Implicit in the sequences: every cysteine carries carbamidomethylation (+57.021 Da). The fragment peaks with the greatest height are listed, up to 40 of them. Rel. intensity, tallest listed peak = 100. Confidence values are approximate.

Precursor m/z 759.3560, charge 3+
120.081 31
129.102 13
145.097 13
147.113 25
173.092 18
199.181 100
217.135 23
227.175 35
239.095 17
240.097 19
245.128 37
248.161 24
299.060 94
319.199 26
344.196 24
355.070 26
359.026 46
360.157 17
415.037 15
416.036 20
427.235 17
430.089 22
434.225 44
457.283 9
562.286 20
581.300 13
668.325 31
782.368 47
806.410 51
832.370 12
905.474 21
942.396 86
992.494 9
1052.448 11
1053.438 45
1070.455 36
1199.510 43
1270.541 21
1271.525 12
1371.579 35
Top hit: IIGYDPFVTAEQCNSFN[+0.9840]ATK
Probability correct: 0.99
Runners-up: nothing close
PTMs: deamidation on N17
Molecular formula: C101H150N24O34S
Calculated monoisotopic mass: 2275.0467 Da
Cleavages seen: 15 of 19
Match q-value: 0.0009
Protein: D-3-phosphoglycerate dehydrogenase (LOC113496177, A0A7E5VS83)
Protein positions: 170-189
Explained peaks: imm F (120.081), y1-H2O (129.102), TA-CO internal (145.097), y1 (147.113), TA internal (173.092), a2 (199.181), PF-CO internal (217.135), b2 (227.175), PF internal (245.128), y2 (248.161), y3 (319.199), PFV internal (344.196), DPF internal (360.157), y4 (434.225), b5 (562.286), y5 (581.300), y6 (668.325), y7 (782.368), b7 (806.410), b8 (905.474), y8 (942.396), y9-H2O (1052.448), y9-NH3 (1053.438), y9 (1070.455), y10 (1199.510), y11 (1270.541), y12 (1371.579)

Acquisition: Species in the dataset: Spodoptera frugiperda and Trichoplusia ni. enzyme=trypsin. The software merged each recognised isotope cluster into one peak at charge 1.